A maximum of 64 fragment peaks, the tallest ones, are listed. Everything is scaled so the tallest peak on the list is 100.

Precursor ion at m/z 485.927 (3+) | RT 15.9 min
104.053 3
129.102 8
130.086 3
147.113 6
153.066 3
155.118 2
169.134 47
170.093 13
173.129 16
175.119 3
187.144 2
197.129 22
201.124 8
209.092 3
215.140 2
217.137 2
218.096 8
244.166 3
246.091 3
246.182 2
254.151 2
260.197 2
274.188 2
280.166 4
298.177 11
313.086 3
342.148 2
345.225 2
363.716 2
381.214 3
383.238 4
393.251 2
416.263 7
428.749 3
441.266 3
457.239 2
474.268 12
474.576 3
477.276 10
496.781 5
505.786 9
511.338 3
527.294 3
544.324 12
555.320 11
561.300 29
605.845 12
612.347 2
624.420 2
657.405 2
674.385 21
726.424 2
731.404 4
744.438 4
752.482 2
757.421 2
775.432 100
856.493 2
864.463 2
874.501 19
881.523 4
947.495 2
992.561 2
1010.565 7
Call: NMTVEEQLKHVK, very strong, 99%
Formula: C62H106N18O20S
Share of listed intensity explained: 19%
Bonds covered: 10 of 11
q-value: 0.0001
Order taken from the database: N1-M2
Annotation: 605.845 = y10++, 555.320 = y9++, 505.786 = y8++, 129.102 = y1-H2O, 218.096 = a2, 1010.565 = y8, 147.113 = y1, 496.781 = y8-H2O++, 383.238 = y3, 881.523 = y7, 104.053 = imm. M, 511.338 = y4, 130.086 = y1-NH3, 246.091 = b2, 441.266 = y7++, 624.420 = y5, 246.182 = y2, 752.482 = y6, 992.561 = y8-H2O
Apparently also in the isolation window: EPSIQAAVR, 2+, precursor 485.77. Ions: 175.119 = y1, 274.188 = y2, 345.225 = y3, 416.263 = y4, 544.324 = y5, 657.405 = y6, 744.438 = y7

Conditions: Species listed for the study: Nitratidesulfovibrio vulgaris str. Hildenborough and Methanococcus maripaludis S2. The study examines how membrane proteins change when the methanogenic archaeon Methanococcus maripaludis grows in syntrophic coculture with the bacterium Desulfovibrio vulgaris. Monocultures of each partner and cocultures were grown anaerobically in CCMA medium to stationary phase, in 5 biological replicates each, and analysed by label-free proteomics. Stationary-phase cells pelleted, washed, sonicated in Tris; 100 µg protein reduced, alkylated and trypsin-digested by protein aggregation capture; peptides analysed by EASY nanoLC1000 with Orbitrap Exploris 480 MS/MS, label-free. enzyme=trypsin. How were the spectra acquired? On Orbitrap Exploris 480, using HCD.